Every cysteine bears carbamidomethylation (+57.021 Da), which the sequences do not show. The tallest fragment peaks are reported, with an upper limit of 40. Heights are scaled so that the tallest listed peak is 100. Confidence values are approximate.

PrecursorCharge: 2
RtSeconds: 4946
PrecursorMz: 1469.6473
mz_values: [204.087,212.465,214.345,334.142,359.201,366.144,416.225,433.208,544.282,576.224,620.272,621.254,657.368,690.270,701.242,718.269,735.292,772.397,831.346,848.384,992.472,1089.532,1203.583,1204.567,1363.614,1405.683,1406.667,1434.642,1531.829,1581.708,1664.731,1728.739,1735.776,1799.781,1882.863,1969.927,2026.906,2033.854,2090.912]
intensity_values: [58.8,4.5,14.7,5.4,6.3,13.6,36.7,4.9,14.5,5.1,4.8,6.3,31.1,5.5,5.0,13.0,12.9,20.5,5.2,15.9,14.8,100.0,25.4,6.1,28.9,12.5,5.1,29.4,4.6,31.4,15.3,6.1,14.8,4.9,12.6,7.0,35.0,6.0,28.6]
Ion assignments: y3 (359.201), y4 (416.225), y5 (544.282), y6 (657.368), y7 (772.397), y9 (992.472), y10 (1089.532), y11 (1203.583), y12 (1363.614), y13 (1434.642), y14 (1581.708), y15 (1728.739), y16 (1799.781), y18 (2033.854), y19 (2090.912), b5 (621.254), b6 (735.292), b7 (848.384), y16-CH4SO (1735.776), y17-CH4SO (1882.863), y19-CH4SO (2026.906), b6-NH3 (718.269), b7-NH3 (831.346)
What it could be:
- LDDNYNIGSFAM[+15.9949]FACNPGYDLQGPSR [0.99]
Mods: oxidation on M12 | Formula: C127H184N34O43S2 | Calculated monoisotopic mass: 2937.2698 Da | Share of listed intensity explained: 74% | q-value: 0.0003 | Source protein: Sushi, von Willebrand factor type A, EGF and pentraxin domain-containing protein 1 (DPMN_153624, A0A9D4J685) | Protein positions: 96-121 | Organism: Dreissena polymorpha | Neutral mass: 2937.280 Da

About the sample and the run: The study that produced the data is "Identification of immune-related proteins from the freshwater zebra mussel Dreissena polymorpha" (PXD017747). Derived from Dreissena polymorpha. Protein cleavage by trypsin. Instrument = Q Exactive HF.